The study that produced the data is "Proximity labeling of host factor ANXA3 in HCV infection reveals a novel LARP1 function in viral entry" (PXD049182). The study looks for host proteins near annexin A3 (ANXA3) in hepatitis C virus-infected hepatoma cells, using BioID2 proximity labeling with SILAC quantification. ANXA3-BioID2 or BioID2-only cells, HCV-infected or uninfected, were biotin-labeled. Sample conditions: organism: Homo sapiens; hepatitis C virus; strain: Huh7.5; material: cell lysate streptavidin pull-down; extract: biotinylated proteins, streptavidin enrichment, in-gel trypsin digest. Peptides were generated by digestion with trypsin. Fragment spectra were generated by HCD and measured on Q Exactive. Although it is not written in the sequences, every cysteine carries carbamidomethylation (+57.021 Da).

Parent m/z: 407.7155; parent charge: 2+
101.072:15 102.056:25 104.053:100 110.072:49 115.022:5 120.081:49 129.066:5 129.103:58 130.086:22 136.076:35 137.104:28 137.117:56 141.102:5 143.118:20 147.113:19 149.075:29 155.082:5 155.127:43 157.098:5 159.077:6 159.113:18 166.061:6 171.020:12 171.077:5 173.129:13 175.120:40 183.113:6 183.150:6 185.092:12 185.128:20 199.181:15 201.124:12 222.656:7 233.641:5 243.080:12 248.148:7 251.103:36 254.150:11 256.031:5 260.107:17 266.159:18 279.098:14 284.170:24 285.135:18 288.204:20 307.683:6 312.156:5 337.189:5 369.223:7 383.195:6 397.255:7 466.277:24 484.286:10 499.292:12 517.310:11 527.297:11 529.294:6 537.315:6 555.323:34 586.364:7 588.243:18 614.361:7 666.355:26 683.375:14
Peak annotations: Imm-Q = 101.07 | Imm-E = 102.06 | Imm-M = 104.05 | y1-H2O = 137.12 | y1 = 155.13 | y4-H2O++ = 233.64 | b2-NH3 = 243.08 | b2 = 260.11 | y2-H2O = 266.16 | y2 = 284.17 | y3 = 397.26 | y4-H2O = 466.28 | y4 = 484.29 | y5-H2O = 537.32 | y5 = 555.32 | y6-NH3 = 666.36
Peptide call: MQASIEK[Label:13C(6)15N(2)]
ID confidence: almost certain
Alternatives: nothing close
Modifications: a heavy SILAC label on K7 | Calculated monoisotopic mass: 813.4146 Da | Intensity explained: 36% | Bonds covered: 5 of 6 | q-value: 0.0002 | Observed mass: 813.416 Da | Order not shown by the fragments: M1-Q2